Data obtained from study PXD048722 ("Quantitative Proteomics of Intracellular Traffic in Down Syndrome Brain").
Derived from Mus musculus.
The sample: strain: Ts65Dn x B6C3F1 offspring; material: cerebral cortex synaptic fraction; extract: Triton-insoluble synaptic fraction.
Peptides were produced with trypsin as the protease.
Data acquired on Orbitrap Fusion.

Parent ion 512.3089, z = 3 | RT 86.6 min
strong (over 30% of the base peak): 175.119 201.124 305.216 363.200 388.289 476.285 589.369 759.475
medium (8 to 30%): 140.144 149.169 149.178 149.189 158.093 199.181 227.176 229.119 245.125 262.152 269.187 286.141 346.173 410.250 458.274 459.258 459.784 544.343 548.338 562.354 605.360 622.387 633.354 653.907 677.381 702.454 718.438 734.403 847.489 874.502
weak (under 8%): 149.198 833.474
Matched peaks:
y1: 175.12
y2: 262.15
y3: 363.20
y4: 476.29
y5: 589.37
y6: 702.45
y7: 759.48
y8: 874.50
y9²⁺: 653.91
b2: 229.12
b5: 833.47
y1-NH3: 158.09
y2-NH3: 245.13
y3-NH3: 346.17
y4-H2O: 458.27
y4-NH3: 459.26
a2: 201.12
internal-LI-CO: 199.18
internal-LI: 227.18
internal-DGL: 286.14
internal-EK(+304.21)-H2O: 544.34
internal-K(+304.21)D: 548.34
internal-EK(+304.21): 562.35
internal-K(+304.21)DG: 605.36
internal-EK(+304.21)D: 677.38
internal-EK(+304.21)DG: 734.40
intact tag: 305.22
Suggested sequence: VEK(+304.21)DGLILTSR
Assignment confidence: 99%
Close rivals: -
Mods: a TMTpro tag on K3; Mass error: -0.1 ppm; Bonds covered: 9 of 10; Taxon: Mus musculus; Neutral mass: 1533.905 Da